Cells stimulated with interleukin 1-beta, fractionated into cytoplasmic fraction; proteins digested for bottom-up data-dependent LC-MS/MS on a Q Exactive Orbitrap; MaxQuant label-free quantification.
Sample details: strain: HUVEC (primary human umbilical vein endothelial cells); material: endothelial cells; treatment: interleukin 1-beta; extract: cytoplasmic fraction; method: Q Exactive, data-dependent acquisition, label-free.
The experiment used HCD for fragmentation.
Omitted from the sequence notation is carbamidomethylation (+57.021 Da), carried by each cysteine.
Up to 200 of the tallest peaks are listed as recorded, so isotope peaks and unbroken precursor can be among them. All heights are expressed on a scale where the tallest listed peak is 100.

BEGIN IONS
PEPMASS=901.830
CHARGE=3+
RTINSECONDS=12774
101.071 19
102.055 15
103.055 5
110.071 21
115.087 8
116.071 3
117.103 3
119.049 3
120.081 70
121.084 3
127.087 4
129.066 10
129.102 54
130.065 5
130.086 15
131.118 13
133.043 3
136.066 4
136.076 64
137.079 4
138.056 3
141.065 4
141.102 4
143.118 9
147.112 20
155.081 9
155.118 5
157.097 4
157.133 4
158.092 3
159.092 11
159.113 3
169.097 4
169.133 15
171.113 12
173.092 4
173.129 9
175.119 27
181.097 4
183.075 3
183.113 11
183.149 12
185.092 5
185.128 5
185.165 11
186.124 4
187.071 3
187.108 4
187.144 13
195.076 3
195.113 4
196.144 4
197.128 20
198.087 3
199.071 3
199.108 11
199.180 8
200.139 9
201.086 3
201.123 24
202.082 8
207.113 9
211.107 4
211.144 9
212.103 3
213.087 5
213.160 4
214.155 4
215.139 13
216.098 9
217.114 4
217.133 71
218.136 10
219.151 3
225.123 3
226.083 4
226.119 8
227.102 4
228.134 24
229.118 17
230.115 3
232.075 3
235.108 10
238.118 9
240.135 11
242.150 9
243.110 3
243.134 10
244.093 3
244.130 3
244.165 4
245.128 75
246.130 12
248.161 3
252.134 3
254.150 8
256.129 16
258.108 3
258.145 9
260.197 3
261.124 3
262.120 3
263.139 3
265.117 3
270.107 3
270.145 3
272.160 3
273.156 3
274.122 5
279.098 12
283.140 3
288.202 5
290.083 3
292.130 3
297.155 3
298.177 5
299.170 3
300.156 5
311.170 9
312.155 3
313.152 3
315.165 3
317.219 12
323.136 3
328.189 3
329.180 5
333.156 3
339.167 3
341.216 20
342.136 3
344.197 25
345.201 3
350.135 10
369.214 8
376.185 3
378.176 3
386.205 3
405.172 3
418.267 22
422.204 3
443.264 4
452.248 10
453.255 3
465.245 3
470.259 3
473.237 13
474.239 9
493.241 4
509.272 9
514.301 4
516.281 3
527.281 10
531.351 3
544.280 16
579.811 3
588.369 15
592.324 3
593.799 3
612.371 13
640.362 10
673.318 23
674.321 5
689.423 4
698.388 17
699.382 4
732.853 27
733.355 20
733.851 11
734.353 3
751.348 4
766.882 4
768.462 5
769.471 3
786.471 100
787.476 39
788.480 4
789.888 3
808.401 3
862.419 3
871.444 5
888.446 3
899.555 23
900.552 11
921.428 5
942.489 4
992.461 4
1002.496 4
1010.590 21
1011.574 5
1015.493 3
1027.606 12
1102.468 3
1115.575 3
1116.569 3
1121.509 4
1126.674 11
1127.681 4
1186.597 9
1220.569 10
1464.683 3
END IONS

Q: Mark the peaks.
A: 147.112 y1 | 260.197 y2 | 317.219 y3 | 159.113 y3++ | 418.267 y4 | 531.351 y5 | 588.369 y6 | 689.423 y7 | 786.471 y8 | 899.555 y9 | 1027.606 y10 | 514.301 y10++ | 1126.674 y11 | 245.128 b2 | 344.197 b3 | 473.237 b4 | 544.280 b5 | 673.318 b6 | 888.446 b8 | 1002.496 b9 | 1115.575 b10 | 1186.597 b11 | 593.799 b11++ | 1464.683 b13 | 732.853 b13++ | 129.102 y1-H2O | 130.086 y1-NH3 | 201.123 y4-NH3++ | 768.462 y8-H2O | 1010.590 y10-NH3 | 493.241 b9-NH3++ | 217.133 a2 | 516.281 a5 | 143.118 int. GL-CO | 157.133 int. LA-CO | 171.113 int. GL | 173.092 int. EA-CO | 181.097 int. PT-H2O | 183.075 int. EA-H2O | 183.149 int. LP-CO | 185.128 int. LA | 185.165 int. IV-CO | 187.144 int. LT-CO | 197.128 int. LT-H2O | 199.108 int. PT | 200.139 int. NL-CO | 201.086 int. EA | 202.082 int. SN | 207.113 int. AY-CO | 211.107 int. VE-H2O | 211.144 int. LP | 213.160 int. IV | 214.155 int. QL-CO | 215.139 int. LT | 228.134 int. NL | 229.118 int. VE | 235.108 int. AY | 238.118 int. PTG-H2O | 240.135 int. EK-H2O | 242.150 int. QL | 254.150 int. TGL-H2O | 256.129 int. PTG | 258.145 int. EK | 272.160 int. TGL | 279.098 int. YD | 297.155 int. SNL-H2O | 299.170 int. NLA | 300.156 int. VEA | 311.170 int. AEK-H2O | 315.165 int. SNL | 328.189 int. DIV | 329.180 int. AEK | 341.216 int. IVQ | 350.135 int. AYD | 369.214 int. LPTG | 376.185 int. FVE | 386.205 int. SNLA | 470.259 int. PTGLT | 527.281 int. PTGLTG | 101.071 imm Q | 102.055 imm E | 120.081 imm F | 136.076 imm Y | 121.084 imm F 13C | 137.079 imm Y 13C | 218.136 a2 13C | 246.130 b2 13C | 345.201 b3 13C | 674.321 b6 13C | 733.355 b13++ 13C | 733.851 b13++ 13C2 | 734.353 b13++ 13C3 | 769.471 y8-H2O 13C | 787.476 y8 13C | 788.480 y8 13C2 | 900.552 y9 13C | 1116.569 b10 13C | 1127.681 y11 13C

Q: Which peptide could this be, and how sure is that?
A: PFVEAEKSNLAYDIVQLPTGLTGIK
Chance of being right: 90%

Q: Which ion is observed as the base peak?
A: You are looking at y8 at m/z 786.471, which corresponds to the last 8 residues (PTGLTGIK), charge 1+.